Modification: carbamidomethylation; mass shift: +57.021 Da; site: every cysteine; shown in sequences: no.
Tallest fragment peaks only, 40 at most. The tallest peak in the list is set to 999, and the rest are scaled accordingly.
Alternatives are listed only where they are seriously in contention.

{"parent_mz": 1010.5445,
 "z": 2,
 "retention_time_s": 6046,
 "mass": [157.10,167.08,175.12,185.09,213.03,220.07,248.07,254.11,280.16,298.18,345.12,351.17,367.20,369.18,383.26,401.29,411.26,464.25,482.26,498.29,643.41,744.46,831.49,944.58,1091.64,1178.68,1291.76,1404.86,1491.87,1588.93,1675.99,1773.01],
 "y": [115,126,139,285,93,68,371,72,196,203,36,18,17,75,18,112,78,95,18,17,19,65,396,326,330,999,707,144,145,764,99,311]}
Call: SCPSPSLLSFLSTIELLR - 99%
Modified residues: only the fixed ones
Calculated mass: 2019.0711 Da
Explained intensity: 94%
Neutral mass: 2019.074 Da
Order not shown by the fragments: S1-C2, I14-E15
What each peak is:
| m/z | ion |
|---|---|
| 157.10 | PS-28 internal |
| 167.08 | PS-18 internal |
| 175.12 | y1 |
| 185.09 | PS internal |
| 220.07 | a2 |
| 248.07 | b2 |
| 280.16 | PSL-18 internal |
| 298.18 | PSL internal |
| 345.12 | b3 |
| 369.18 | PSPS internal |
| 401.29 | y3 |
| 411.26 | PSLL internal |
| 482.26 | PSPSL internal |
| 498.29 | PSLLS internal |
| 643.41 | y5 |
| 744.46 | y6 |
| 831.49 | y7 |
| 944.58 | y8 |
| 1091.64 | y9 |
| 1178.68 | y10 |
| 1291.76 | y11 |
| 1404.86 | y12 |
| 1491.87 | y13 |
| 1588.93 | y14 |
| 1773.01 | y16 |

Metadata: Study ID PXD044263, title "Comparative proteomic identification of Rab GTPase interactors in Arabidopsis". Sampled organism(s): Arabidopsis thaliana. Experimental condition: strain: Col-0; material: roots; treatment: naphthyl acetic acid; dose: 5 µM; time: 3 days after treatment (17 days growth); medium: 0.3x Murashige and Skoog, 1% sucrose, liquid; extract: anti-GFP co-immunoprecipitation of crosslinked microsomes. The proteins had been digested by trypsin. Spectra from Q Exactive.